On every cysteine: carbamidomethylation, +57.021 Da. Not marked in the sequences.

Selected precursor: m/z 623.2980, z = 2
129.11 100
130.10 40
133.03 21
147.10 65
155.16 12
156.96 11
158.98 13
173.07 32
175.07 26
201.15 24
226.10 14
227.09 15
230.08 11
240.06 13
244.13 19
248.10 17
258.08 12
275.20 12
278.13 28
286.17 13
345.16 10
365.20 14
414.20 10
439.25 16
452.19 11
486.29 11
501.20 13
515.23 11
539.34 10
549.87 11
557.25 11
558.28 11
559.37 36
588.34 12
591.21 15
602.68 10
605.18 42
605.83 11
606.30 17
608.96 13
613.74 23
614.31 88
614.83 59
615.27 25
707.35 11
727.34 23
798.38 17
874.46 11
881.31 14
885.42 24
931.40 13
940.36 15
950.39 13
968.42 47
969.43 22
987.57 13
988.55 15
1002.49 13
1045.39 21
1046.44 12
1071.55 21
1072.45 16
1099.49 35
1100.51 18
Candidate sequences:
1) SRQFTSSSSMK 0.99
Modified residues: none | Calculated mass: 1244.5819 Da | Precursor mass error: -0.4 ppm | Bond coverage: 8 of 10 | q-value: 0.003 | Observed mass: 1244.581 Da | Peptide ends: one end was not made by the enzyme
Peak identities: 147.10 -> y1 +K | 278.13 -> y2 +M | 365.20 -> y3 +S | 452.19 -> y4 +S | 539.34 -> y5 +S | 727.34 -> y7 +TS | 874.46 -> y8 +F | 1002.49 -> y9 +Q | 244.13 -> b2 +SR | 707.35 -> b6 | 881.31 -> b8 +SS | 968.42 -> b9 +S | 1099.49 -> b10 +M | 129.11 -> y1-H2O | 226.10 -> b2-H2O | 227.09 -> b2-NH3 | 501.20 -> b4-H2O | 950.39 -> b9-H2O | 614.31 -> precursor-H2O^2 | 969.43 -> b9+i | 1100.51 -> b10+i

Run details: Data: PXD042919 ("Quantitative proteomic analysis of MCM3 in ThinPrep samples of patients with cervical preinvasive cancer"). organism=Homo sapiens. Sample conditions: material: cervical cytology cells (ThinPrep liquid-based sample); method: Orbitrap Fusion Lumos, DDA. enzyme=trypsin. Fragment masses are of low resolution, good to about 0.5 m/z.